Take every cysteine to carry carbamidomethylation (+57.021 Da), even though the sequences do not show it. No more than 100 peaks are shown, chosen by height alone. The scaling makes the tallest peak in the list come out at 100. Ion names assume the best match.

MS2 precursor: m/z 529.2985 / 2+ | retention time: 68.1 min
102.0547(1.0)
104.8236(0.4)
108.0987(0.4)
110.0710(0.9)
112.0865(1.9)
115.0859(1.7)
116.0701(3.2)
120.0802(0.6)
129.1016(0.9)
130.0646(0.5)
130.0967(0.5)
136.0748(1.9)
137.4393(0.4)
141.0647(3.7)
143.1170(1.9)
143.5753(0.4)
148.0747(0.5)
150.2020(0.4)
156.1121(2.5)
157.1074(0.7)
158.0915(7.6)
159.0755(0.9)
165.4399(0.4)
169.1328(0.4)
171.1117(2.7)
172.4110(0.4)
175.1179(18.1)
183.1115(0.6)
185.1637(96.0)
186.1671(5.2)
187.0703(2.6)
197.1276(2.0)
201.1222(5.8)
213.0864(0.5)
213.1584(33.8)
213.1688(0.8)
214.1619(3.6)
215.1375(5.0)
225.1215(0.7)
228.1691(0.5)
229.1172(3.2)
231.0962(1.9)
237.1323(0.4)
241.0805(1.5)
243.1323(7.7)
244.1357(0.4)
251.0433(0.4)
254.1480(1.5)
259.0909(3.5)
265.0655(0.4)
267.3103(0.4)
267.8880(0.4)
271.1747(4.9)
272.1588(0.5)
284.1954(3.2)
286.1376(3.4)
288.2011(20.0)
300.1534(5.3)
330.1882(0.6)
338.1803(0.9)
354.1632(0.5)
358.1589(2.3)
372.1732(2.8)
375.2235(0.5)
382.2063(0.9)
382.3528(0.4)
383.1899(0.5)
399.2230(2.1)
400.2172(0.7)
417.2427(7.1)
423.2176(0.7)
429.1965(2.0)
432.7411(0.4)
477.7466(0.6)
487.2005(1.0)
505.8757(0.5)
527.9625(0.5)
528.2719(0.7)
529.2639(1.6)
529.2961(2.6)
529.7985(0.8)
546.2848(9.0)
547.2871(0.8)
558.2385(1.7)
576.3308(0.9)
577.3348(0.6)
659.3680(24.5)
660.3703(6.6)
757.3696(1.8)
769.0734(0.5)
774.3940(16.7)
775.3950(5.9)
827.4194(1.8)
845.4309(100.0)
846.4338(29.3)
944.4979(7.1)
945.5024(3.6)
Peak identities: 175.12 y1, 288.20 y2, 417.24 y3, 546.28 y4, 659.37 y5, 330.19 y5^2+, 774.39 y6, 845.43 y7, 423.22 y7^2+, 944.50 y8, 213.16 b2, 284.20 b3, 399.22 b4, 157.11 y1-H2O, 158.09 y1-NH3, 271.17 y2-NH3, 400.22 y3-NH3, 528.27 y4-H2O, 757.37 y6-NH3, 827.42 y7-H2O, 185.16 a2, 529.30 parent^2+, 143.12 internal-VA-CO, 159.08 internal-AD-CO, 171.11 internal-VA, 187.07 internal-AD, 201.12 internal-DL-CO, 215.14 internal-LE-CO, 225.12 internal-LE-H2O, 229.12 internal-DL, 231.10 internal-EE-CO, 241.08 internal-EE-H2O, 243.13 internal-LE, 259.09 internal-EE, 286.14 internal-VAD, 300.15 internal-ADL, 354.16 internal-LEE-H2O, 358.16 internal-DLE, 372.17 internal-LEE, 429.20 internal-ADLE, 487.20 internal-DLEE, 102.05 imm(E), 112.09 imm(R-NH3), 186.17 a2 M+1, 214.16 b2 M+1, 244.14 internal-LE M+1, 529.80 parent^2+ M+1, 547.29 y4 M+1, 660.37 y5 M+1, 775.40 y6 M+1, 846.43 y7 M+1, 945.50 y8 M+1
Best candidate: LVADLEELR
ID confidence: 99%
Modified residues: none; Molecular formula: C46H80N12O16; Backbone bonds with an ion: 8 of 8; Protein: BMA-IFB-1, isoform b (bma-ifb-1, A0A0J9XVJ6); Protein's organism: Brugia malayi; Neutral mass: 1056.582 Da; Order not shown by the fragments: none

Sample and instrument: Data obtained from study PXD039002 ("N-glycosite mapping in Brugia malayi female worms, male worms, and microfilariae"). Biological source: Brugia malayi. The sample: material: whole worms; time: adult female; treatment: PNGase F deglycosylation in 18O water; extract: total tryptic peptides (no enrichment). Enzymatic digestion was performed using trypsin. The mass spectrometer used was Q Exactive, with HCD as the fragmentation method.